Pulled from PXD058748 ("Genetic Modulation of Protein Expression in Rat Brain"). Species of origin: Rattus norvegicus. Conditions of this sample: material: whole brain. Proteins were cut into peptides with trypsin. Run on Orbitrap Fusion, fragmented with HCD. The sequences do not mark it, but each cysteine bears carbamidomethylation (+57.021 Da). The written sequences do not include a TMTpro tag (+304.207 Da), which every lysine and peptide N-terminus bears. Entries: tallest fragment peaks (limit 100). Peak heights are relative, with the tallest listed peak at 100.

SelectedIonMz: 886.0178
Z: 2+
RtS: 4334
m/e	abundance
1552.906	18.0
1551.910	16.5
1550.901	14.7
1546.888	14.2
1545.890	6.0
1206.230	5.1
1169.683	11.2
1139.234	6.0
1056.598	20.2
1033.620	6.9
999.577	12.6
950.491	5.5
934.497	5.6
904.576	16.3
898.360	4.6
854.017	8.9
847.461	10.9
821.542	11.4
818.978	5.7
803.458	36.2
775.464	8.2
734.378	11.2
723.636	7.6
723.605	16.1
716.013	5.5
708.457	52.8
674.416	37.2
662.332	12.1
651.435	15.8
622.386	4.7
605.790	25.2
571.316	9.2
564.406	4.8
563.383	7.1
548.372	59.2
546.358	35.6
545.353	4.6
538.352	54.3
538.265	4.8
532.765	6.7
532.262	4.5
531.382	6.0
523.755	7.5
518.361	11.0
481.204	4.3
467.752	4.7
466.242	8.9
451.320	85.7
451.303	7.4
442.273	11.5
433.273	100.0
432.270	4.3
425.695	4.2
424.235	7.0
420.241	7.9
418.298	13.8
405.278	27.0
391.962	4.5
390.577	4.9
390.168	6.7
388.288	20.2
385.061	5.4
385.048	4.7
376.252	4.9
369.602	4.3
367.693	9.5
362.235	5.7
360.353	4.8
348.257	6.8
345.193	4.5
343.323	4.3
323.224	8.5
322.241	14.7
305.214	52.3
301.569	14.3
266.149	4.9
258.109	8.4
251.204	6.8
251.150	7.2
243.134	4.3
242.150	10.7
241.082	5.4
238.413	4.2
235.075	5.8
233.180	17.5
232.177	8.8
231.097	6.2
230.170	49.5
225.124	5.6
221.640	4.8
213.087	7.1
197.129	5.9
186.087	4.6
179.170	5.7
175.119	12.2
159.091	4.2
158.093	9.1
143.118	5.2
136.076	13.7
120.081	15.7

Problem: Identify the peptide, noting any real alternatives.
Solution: QLQEM[+15.9949]LGLSK
Probability: 99%
Alternatives: n/a

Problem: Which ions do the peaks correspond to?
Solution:
cleaved tag 305.214
int(EM[+15.9949]L) 390.168
a1+ 405.278
b1+ 433.273
y1+ 451.320
a2+ 518.361
y2+ 538.352
b2+ 546.358
y3+ 651.435
b3+ 674.416
y4+ 708.457
a4+ 775.464
b4+ 803.458
y5+ 821.542
precursor-CH4SO++ 854.017
y6-CH4SO+ 904.576
b5+ 950.491
b6-CH4SO+ 999.577
y7-CH4SO+ 1033.620
b7-CH4SO+ 1056.598
b8-CH4SO+ 1169.683

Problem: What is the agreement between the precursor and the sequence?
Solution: Calculated m/z: 886.0176; error: +0.2 ppm.